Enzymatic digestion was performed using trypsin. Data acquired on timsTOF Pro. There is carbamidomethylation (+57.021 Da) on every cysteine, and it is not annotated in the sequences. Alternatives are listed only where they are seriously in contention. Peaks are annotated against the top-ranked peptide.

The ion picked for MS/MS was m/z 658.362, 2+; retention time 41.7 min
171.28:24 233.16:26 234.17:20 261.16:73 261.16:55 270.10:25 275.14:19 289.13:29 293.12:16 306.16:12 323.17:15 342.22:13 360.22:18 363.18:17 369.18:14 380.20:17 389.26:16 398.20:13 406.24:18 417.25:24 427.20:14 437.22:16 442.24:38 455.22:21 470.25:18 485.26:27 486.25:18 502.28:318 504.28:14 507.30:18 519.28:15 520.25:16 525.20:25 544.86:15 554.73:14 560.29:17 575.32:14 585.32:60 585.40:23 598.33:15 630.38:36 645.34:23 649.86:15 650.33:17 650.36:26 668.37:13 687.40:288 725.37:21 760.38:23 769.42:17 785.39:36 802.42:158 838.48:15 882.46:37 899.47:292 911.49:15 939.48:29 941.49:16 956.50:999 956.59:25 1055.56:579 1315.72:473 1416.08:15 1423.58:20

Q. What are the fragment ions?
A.
306.16  y2
502.28  y4
630.38  y5
687.40  y6
802.42  y7
899.47  y8
956.50  y9
1055.56  y10
261.16  b2
360.22  b3
417.25  b4
911.49  b9
289.13  y2-NH3
785.39  y7-NH3
882.46  y8-NH3
939.48  y9-NH3
519.28  y10-H2O²⁺
342.22  b3-H2O
1315.72  precursor
369.18  int VGPD

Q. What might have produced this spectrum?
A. FLVGPDGKPVMR (99%)

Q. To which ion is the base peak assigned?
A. mz=956.50; ion=y9; description=the last 9 residues (GPDGKPVMR), charge 1+

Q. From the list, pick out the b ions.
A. b2, b3, b4 and b9.

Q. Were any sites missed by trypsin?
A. None present.